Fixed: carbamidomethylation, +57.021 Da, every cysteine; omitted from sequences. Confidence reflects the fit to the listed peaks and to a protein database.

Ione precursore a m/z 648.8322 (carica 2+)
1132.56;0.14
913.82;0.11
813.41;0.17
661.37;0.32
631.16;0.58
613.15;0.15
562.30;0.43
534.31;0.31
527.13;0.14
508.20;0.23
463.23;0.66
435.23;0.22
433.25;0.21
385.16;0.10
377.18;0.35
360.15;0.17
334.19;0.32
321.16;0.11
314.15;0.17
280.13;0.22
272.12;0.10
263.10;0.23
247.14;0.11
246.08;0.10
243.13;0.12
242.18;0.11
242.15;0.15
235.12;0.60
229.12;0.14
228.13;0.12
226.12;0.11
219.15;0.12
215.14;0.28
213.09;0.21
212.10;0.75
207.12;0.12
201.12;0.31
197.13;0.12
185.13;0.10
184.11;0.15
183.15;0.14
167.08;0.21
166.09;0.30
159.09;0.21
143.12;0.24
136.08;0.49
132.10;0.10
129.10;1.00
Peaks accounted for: 166.09 = y1 | 280.13 = y2 | 377.18 = y3 | 229.12 = b2 | 463.23 = b4 | 562.30 = b5 | 661.37 = b6 | 263.10 = y2-NH3 | 360.15 = y3-NH3 | 201.12 = a2 | 435.23 = a4 | 334.19 = PHV internal | 433.25 = PHVV internal
What it could be:
1) DLPHVVSTAPNF (near certain, 99%)
Modified residues: none | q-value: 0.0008

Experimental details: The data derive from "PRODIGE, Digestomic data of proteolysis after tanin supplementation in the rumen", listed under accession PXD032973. Taxon: Medicago x varia. The peptides under study were measured in the absence of a protease digestion step.